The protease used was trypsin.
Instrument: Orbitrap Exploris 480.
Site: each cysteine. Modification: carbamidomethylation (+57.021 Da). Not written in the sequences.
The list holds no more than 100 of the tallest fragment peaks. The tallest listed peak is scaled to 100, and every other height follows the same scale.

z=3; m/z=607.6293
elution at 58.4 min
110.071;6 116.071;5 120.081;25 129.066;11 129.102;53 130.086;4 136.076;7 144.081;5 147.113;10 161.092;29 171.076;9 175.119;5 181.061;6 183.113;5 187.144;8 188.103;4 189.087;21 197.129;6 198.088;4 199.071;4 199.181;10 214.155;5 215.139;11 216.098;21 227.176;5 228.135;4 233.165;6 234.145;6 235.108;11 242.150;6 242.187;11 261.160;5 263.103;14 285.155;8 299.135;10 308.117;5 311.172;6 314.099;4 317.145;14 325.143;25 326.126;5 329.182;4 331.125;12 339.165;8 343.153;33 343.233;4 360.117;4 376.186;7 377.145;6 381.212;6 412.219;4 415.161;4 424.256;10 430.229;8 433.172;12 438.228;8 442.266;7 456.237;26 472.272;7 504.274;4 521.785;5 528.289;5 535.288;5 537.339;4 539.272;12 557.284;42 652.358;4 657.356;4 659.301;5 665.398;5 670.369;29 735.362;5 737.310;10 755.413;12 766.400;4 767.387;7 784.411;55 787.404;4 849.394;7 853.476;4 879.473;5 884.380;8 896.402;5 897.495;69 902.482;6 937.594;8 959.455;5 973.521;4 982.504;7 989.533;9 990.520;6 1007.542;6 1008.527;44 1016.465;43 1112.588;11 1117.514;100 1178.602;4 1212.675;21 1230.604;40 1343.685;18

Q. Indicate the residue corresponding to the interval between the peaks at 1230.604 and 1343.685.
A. Spacing 113.081 -> leucine or isoleucine (L/I), residue mass 113.084.

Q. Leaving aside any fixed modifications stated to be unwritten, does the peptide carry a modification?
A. The answer is no.

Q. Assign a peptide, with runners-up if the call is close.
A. {"TNDFLITGGDKYDFSK": "99%"}

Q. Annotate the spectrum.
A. y10 at 1117.51, y1-H2O at 129.10, y9 at 1016.47, y11 at 1230.60, imm. F at 120.08, b2 at 216.10, y12 at 1343.69, b3 at 331.13, y1 at 147.11, DFL internal at 376.19, imm. Y at 136.08, NDF internal at 377.15, y3 at 381.21, y2 at 234.15, y8 at 959.46, y5 at 659.30, y1-NH3 at 130.09, y6 at 787.40, ITGG internal at 329.18, a2 at 188.10, b2-NH3 at 199.07, b3-NH3 at 314.10, b2-H2O at 198.09

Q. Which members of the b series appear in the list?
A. b2 and b3.

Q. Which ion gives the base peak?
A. m/z 1117.514 is assigned as y10, that is, the last 10 residues (TGGDKYDFSK), charge 1+.

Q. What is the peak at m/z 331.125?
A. The ion b3 accounts for m/z 331.125: the first 3 residues (TND), charge 1+.

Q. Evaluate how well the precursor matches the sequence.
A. By calculation the m/z is 607.6282, which means an error of +1.8 ppm.